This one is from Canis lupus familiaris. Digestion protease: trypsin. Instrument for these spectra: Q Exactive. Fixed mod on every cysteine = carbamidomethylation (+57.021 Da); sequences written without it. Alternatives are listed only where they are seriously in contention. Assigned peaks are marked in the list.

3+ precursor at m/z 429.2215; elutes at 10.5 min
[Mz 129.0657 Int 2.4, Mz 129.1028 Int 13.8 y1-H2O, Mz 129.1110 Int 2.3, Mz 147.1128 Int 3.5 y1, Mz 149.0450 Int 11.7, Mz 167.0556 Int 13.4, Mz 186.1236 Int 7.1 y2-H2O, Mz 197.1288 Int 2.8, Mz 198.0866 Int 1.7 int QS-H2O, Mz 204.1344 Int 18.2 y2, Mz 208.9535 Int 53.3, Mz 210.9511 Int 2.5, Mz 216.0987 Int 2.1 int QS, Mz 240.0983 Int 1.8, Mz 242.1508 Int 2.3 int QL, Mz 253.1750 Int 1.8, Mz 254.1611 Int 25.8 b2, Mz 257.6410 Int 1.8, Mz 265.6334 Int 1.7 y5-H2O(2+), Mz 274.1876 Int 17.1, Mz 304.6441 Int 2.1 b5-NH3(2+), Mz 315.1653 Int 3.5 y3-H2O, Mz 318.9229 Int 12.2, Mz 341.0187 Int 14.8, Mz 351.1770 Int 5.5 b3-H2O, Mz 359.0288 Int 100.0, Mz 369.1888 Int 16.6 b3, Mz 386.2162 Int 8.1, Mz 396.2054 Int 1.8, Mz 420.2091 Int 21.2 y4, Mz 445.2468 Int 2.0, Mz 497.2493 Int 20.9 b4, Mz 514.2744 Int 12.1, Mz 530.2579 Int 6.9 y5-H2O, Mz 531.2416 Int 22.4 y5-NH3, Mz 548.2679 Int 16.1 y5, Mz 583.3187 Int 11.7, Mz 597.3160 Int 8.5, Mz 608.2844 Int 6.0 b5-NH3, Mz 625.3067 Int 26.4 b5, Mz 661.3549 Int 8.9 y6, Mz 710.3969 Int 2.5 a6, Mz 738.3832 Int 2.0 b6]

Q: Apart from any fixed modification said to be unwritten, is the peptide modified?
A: No modifications to list.

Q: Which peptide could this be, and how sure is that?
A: {"RPDQQLQSEGK": "99%"}

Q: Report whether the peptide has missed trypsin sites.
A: No site was missed.

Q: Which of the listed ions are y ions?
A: y1, y2, y4, y5 and y6.